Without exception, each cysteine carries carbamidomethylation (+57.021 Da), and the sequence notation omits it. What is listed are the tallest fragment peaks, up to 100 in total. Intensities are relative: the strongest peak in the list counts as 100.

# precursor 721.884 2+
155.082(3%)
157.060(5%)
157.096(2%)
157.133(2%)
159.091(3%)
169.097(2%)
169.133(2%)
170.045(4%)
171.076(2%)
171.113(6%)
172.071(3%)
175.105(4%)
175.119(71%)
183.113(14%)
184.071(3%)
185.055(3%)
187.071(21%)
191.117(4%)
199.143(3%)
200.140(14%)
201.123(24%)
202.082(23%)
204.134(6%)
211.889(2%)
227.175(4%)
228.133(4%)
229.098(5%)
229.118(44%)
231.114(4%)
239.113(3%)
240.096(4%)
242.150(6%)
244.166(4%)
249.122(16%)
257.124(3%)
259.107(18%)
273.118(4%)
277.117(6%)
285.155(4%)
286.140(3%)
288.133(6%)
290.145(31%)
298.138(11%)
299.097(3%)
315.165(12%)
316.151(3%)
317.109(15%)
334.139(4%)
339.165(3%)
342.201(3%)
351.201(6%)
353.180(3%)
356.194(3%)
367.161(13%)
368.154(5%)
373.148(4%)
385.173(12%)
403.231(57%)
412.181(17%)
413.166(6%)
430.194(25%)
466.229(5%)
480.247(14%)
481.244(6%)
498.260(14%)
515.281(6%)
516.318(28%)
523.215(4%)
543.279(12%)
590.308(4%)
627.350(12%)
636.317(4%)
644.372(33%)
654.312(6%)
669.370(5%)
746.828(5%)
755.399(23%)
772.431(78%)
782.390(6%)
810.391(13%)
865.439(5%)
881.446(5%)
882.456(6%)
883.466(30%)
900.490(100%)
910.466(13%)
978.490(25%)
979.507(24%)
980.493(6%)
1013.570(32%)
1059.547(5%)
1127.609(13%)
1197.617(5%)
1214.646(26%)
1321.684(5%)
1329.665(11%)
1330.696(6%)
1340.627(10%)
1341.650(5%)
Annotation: y1 (175.119), int. SN-H2O (184.071), int. NL-CO (200.140), a2 (201.123), int. SN (202.082), int. IL (227.175), int. NL (228.133), b2 (229.118), int. LQ (242.150), int. QQ (257.124), y2-NH3 (273.118), y2 (290.145), b3-H2O (298.138), int. DSN-H2O (299.097), int. SNL (315.165), b3 (316.151), int. DSN (317.109), int. ILD (342.201), int. NLQ (356.194), y3 (403.231), b4-H2O (412.181), b4-NH3 (413.166), b4 (430.194), a5 (515.281), y4 (516.318), b5 (543.279), y5-NH3 (627.350), y5 (644.372), b6-NH3 (654.312), y6-NH3 (755.399), y6 (772.431), y7-NH3 (883.466), y7 (900.490), y8 (1013.570), y9 (1127.609), y10-NH3 (1197.617), y10 (1214.646), y11 (1329.665)
Possible sequences:
- LDSNLQQQILDR (prob. 0.99)
Theoretical neutral mass: 1441.7525 Da | Intensity explained: 66% | Bonds covered: 11 of 11 | Precursor neutral mass: 1441.753 Da | Order not fixed by the main ion series: none

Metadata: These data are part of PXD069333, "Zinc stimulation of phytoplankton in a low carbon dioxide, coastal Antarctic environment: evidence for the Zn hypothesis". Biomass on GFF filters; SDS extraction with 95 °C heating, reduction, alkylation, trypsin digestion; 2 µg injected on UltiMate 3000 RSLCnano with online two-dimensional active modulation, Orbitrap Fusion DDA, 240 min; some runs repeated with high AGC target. Cleaved with trypsin. Instrument used: Orbitrap Fusion.